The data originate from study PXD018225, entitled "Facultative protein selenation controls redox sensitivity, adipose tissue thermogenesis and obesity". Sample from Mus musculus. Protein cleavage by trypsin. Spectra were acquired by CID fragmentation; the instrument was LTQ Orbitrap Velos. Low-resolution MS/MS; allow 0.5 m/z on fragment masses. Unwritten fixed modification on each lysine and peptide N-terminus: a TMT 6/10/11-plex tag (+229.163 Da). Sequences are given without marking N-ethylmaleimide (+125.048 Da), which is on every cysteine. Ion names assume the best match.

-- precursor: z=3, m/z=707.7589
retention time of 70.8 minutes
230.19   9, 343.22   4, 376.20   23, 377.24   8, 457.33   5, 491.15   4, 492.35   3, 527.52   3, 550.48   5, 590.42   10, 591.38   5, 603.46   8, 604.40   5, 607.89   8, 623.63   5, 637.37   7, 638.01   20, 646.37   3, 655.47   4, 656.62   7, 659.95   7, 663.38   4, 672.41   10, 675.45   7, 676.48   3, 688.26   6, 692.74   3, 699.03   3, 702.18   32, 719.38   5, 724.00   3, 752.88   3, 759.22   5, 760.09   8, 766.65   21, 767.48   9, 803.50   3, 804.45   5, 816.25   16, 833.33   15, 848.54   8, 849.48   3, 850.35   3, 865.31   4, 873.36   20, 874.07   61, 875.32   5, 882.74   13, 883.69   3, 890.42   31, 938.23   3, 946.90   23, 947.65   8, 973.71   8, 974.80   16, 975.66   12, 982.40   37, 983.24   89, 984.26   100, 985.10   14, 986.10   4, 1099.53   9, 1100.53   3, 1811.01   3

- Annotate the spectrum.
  [(376.20, "y1+ +K"), (491.15, "y2+ +D"), (590.42, "y3+ +V"), (719.38, "y4+ +E"), (848.54, "y5+ +E"), (603.46, "y6++ +K"), (659.95, "y7++ +L"), (724.00, "y8++ +Q"), (833.33, "y10++ +FA"), (890.42, "y11++ +N"), (343.22, "b1+ +L"), (457.33, "b2+ +N"), (675.45, "b4+ +FA"), (803.50, "b5+ +Q"), (637.37, "b7++ +LK"), (766.65, "b9++ +EE"), (816.25, "b10++ +V"), (873.36, "b11++ +D"), (377.24, "y1+ iso1"), (591.38, "y3+ iso1"), (676.48, "b4+ iso1"), (849.48, "y5+ iso1")]

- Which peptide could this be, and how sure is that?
  LNFAQLKEEVDK (confidence 99%)